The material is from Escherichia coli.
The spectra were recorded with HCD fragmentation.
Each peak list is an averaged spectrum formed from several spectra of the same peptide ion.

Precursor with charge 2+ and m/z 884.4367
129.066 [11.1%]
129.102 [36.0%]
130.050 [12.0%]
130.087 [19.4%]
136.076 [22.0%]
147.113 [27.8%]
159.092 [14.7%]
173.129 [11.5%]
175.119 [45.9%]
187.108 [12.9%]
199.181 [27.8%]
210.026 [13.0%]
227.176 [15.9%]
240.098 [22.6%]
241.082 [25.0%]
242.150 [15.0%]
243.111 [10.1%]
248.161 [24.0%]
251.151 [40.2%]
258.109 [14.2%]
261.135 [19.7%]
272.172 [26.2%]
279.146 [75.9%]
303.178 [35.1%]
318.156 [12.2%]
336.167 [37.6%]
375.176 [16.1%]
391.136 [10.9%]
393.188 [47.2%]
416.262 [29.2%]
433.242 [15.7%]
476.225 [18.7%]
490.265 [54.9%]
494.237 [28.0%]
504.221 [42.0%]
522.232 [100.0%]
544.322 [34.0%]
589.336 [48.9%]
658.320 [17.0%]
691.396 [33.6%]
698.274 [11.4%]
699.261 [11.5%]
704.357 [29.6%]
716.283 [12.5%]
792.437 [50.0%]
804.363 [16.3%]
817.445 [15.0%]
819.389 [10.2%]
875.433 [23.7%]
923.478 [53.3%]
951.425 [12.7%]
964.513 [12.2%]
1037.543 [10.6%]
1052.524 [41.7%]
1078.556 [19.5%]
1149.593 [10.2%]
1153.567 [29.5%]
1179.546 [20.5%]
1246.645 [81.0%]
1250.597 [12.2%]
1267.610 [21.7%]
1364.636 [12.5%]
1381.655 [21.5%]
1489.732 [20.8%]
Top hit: (fo)-LHGGEPANFLDVGGGATK [0.99]
Modifications: formylation on the N-terminus
Chemical formula: C77H118N22O26
Bond coverage: 14 of 17
Taxon: Escherichia coli
Peak assignments: {"129.07": "internal-GA", "129.10": "y1-H2O", "130.09": "y1-NH3", "147.11": "y1", "243.11": "internal-GGGA", "248.16": "y2", "251.15": "a2", "261.14": "b2-H2O", "279.15": "b2", "318.16": "b3-H2O", "336.17": "b3", "375.18": "b4-H2O", "393.19": "b4", "433.24": "y5", "476.23": "b9++", "490.27": "y6", "494.24": "a5", "504.22": "b5-H2O", "522.23": "b5", "589.34": "y7", "658.32": "internal-PANFLD", "704.36": "y8", "804.36": "b8", "817.45": "y9", "875.43": "precursor-H2O++", "964.51": "y10", "1078.56": "y11", "1149.59": "y12", "1179.55": "b11", "1246.65": "y13", "1489.73": "y16"}